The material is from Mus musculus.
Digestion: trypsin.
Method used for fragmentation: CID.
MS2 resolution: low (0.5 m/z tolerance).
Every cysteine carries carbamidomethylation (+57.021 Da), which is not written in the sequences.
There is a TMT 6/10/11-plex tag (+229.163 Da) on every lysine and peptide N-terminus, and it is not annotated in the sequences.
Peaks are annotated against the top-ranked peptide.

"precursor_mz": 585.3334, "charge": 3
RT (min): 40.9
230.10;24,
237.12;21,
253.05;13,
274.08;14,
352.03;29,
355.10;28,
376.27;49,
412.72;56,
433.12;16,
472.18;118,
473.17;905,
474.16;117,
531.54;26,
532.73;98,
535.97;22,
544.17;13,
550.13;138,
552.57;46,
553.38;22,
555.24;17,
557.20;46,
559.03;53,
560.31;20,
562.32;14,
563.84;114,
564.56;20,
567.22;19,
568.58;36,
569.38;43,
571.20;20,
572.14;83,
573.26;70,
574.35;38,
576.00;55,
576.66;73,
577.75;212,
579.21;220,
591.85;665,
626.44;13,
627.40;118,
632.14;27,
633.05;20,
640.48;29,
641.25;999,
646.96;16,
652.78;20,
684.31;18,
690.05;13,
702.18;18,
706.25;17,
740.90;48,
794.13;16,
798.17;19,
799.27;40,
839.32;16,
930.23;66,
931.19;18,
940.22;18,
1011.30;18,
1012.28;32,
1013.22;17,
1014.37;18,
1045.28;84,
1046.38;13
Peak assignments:
- 473.17: y2
- 237.12: y2(2+)
- 572.14: y3
- 355.10: y4(2+)
- 412.72: y5(2+)
- 930.23: b7
- 1045.28: b8
- 591.85: b9(2+)
- 641.25: b10(2+)
- 632.14: b10-H2O(2+)
- 579.21: parent-H2O(3+)
- 474.16: y2 isotope
- 931.19: b7 isotope
- 1046.38: b8 isotope
Proposed peptide: LSGSQIDDHVPK
P(correct): 99%
Modified residues: only the fixed ones; Calculated mass: 1752.9776 Da; Precursor mass error: +0.4 ppm; Intensity explained: 62%; Bond coverage: 4 of 11; Protein match: Dihydropyrimidinase-related protein 5 (Dpysl5, Q9EQF6); Location: 535-546; Species: Mus musculus; Measured neutral mass: 1752.978 Da